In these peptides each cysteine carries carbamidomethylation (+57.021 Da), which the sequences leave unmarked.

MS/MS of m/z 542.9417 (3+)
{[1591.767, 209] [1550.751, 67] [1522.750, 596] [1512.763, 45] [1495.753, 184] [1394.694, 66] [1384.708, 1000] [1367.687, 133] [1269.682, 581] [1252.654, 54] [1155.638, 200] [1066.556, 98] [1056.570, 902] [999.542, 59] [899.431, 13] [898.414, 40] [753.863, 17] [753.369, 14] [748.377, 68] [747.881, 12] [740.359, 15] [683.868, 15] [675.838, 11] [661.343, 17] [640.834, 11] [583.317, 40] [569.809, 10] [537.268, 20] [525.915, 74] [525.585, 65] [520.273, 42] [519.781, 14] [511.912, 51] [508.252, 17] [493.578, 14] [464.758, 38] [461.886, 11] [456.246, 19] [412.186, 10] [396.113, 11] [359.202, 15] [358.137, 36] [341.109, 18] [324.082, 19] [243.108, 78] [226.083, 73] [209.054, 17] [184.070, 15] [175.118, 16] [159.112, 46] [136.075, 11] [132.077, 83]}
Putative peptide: NQDNVGAHIYRPSR
Probability: 99%
Modifications: none
Chemical formula: C68H107N25O22
Calculated mass: 1625.8023 Da
Bond coverage: 9 of 13
Observed mass: 1625.803 Da
Residues whose order the peaks leave open: H8-R11, P12-S13
Fragment annotation: 136.075: immonium Y, 175.118: y1, 226.083: b2-NH3, 243.108: b2, 341.109: b3-NH3, 358.137: b3, 359.202: y3, 456.246: y7-NH3++, 464.758: y7++, 519.781: y9-H2O++, 520.273: y9-NH3++, 537.268: precursor-NH3+++, 569.809: y10-NH3++, 661.343: y5-NH3, 747.881: y13-H2O++, 748.377: y13-NH3++, 999.542: y8, 1056.570: y9, 1155.638: y10, 1252.654: y11-NH3, 1269.682: y11, 1367.687: y12-NH3, 1384.708: y12, 1495.753: y13-NH3, 1512.763: y13

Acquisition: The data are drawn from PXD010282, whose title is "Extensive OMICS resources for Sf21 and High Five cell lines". Species listed for the study: Spodoptera frugiperda and Trichoplusia ni. Conditions of this sample: strain: High Five; material: cells; extract: tryptic peptides, high pH reversed-phase prefractionated; method: MaxQuant Andromeda peak list, HCD FTMS. Enzyme: trypsin. Charge deconvolution was applied to those fragments whose charge was readable.